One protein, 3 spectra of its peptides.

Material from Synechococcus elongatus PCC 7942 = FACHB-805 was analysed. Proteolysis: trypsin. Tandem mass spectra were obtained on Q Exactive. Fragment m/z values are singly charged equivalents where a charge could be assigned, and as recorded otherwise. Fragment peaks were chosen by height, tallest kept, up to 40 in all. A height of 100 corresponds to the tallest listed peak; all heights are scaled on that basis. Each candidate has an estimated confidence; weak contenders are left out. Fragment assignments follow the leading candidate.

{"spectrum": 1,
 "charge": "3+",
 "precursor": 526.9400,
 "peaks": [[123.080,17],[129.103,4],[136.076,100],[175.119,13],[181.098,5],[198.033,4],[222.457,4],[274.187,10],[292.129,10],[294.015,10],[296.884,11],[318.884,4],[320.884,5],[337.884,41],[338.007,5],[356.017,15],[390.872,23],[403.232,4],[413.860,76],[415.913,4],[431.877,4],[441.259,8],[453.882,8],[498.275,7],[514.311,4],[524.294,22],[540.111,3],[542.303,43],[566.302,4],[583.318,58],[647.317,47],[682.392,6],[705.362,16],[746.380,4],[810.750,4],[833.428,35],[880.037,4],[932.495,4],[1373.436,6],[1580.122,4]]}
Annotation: 136.076 is Imm-Y; 175.119 is y_1; 274.187 is y_2; 292.129 is int YQ; 403.232 is y_3; 441.259 is b_5; 514.311 is a_6; 524.294 is b_6-H2O; 542.303 is b_6; 583.318 is y_5-CH4SO; 647.317 is y_5; 682.392 is y_6-CH4SO; 705.362 is b_7; 746.380 is y_6; 833.428 is b_8; 932.495 is b_9
Sequence: RVGGATYQVPM[+15.9949]EVR, probability 99%

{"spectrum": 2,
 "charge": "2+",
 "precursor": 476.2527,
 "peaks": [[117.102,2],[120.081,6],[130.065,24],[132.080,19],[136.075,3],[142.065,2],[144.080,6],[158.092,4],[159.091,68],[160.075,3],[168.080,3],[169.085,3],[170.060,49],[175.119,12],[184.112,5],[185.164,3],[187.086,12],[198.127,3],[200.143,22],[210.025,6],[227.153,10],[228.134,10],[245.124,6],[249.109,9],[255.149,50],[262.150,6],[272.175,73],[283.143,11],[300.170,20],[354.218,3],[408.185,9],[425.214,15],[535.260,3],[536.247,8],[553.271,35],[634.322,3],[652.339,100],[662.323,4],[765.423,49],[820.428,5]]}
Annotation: 136.075 is Imm-Y; 158.092 is y_1-NH3; 159.091 is Imm-W; 175.119 is y_1; 228.134 is int VQ; 245.124 is y_2-NH3; 262.150 is y_2; 272.175 is a_2; 300.170 is b_2; 408.185 is y_3-NH3; 425.214 is y_3; 535.260 is y_4-H2O; 536.247 is y_4-NH3; 553.271 is y_4; 652.339 is y_5; 765.423 is y_6
Sequence: WLVQYSR, probability 90%

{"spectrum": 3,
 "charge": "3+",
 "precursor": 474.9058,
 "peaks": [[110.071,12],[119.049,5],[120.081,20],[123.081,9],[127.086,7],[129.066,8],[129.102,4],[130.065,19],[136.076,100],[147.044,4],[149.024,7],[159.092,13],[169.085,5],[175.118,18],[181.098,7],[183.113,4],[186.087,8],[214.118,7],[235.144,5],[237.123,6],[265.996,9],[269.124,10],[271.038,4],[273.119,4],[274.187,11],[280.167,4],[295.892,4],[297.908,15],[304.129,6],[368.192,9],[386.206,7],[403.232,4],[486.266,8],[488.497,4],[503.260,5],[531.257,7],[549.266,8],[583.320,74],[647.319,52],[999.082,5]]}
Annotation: 129.066 is int GA; 129.102 is a_2; 136.076 is Imm-Y; 175.118 is y_1; 186.087 is int GGA; 214.118 is b_3; 274.187 is y_2; 368.192 is b_5-H2O; 386.206 is b_5; 403.232 is y_3; 486.266 is y_4-CH4SO; 531.257 is b_6-H2O; 549.266 is b_6; 583.320 is y_5-CH4SO; 647.319 is y_5
Sequence: VGGATYQVPM[+15.9949]EVR, probability 99%

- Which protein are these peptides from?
  Small ribosomal subunit protein uS7 (rpsG, Q31PV3).

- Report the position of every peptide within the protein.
  RVGGATYQVPMEVR (79-92), VGGATYQVPMEVR (80-92), WLVQYSR (103-109).

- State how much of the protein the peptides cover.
  In residues: 21 of 156, or 13%.